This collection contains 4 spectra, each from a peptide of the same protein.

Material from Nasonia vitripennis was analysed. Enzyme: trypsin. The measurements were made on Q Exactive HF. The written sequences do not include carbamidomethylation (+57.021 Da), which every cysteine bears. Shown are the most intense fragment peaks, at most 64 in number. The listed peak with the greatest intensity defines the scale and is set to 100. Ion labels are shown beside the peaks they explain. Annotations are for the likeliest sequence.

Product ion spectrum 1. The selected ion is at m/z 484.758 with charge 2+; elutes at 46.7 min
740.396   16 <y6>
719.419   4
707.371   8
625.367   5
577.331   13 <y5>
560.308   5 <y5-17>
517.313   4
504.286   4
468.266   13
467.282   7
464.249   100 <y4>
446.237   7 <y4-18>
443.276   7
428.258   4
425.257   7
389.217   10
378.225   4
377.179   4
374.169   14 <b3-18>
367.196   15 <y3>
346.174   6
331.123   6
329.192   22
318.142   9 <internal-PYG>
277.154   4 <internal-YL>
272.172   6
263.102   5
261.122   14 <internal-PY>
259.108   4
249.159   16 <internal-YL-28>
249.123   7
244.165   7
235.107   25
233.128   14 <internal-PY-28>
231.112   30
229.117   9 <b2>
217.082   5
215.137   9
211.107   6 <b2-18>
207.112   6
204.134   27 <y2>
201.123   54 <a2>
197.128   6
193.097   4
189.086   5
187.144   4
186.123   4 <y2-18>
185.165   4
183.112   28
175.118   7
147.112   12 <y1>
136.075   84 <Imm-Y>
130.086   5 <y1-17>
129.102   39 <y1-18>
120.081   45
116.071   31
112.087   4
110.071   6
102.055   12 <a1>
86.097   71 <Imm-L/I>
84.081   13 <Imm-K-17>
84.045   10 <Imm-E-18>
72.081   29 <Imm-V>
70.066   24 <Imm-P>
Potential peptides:
* EVYLPYGK - secure, 99%

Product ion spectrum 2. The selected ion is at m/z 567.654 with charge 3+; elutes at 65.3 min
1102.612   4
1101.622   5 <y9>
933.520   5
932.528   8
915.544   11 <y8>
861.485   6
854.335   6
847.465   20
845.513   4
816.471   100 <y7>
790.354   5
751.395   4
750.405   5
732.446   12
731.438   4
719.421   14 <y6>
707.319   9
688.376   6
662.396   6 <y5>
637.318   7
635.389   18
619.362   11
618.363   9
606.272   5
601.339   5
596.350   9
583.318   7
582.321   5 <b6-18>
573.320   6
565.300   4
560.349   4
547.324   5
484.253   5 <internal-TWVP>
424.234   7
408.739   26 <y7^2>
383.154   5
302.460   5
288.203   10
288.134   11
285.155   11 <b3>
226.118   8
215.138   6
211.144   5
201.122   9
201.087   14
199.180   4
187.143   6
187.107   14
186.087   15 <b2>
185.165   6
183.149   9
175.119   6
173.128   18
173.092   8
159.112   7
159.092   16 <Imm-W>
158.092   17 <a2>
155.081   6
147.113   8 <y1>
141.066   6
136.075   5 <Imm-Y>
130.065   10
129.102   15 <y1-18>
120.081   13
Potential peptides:
* NAVTLTWVPGYVRPK - secure, 99%
Further peaks fit a co-eluting peptide: KVFLFPLM(ox)TEDQSK/3 at m/z 566.97, with y5 at 606.272, b5 at 635.389, y6 at 707.319, b6 at 732.446

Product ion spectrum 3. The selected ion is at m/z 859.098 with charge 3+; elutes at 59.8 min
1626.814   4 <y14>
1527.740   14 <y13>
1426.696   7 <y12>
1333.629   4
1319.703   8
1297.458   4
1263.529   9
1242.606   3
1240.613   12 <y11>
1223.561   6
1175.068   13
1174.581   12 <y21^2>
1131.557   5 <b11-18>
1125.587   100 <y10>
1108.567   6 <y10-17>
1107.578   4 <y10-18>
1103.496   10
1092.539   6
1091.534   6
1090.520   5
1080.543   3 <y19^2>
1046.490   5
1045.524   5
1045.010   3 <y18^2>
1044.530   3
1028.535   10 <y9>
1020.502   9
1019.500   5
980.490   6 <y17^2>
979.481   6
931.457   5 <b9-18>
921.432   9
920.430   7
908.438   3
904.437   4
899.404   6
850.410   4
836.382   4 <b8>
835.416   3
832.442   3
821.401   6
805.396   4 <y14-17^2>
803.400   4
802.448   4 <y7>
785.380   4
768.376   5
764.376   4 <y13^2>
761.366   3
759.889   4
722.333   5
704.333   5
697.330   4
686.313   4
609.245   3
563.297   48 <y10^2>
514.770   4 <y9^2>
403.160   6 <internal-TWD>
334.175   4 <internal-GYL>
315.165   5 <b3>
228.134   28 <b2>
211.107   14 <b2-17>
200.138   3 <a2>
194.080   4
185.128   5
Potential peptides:
* VQSTAEGYLVTWDPPENGKEQVK - secure, 99%

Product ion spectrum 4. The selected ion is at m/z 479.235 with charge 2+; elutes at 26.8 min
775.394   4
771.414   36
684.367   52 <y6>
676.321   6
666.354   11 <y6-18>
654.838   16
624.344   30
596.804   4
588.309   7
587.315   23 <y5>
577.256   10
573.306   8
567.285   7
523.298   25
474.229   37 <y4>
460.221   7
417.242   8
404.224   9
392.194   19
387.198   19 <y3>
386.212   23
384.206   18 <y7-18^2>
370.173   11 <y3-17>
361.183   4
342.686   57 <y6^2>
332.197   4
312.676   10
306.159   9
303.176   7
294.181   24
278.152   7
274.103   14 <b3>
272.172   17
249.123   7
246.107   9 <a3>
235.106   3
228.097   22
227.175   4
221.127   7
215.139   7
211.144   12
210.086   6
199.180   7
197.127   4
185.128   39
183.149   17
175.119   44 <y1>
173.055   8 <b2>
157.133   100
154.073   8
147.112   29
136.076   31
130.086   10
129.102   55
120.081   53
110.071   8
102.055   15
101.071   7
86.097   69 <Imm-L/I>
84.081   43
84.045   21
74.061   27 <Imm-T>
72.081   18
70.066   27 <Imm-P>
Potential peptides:
* DGTPLSPDR - secure, 99%
Further peaks fit a co-eluting peptide: AIFTGYKR/2 at m/z 478.27, with b2 at 185.128, b3 at 332.197, y4 at 523.298, y5 at 624.344, y6 at 771.414

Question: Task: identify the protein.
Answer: Protein turtle (100119544, A0A7M7G8B8).

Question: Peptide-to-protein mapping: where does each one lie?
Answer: EVYLPYGK (259-266), DGTPLSPDR (386-394), NAVTLTWVPGYVRPK (452-466), VQSTAEGYLVTWDPPENGKEQVK (558-580).

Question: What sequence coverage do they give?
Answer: 8%, that is 55 of 681 residues.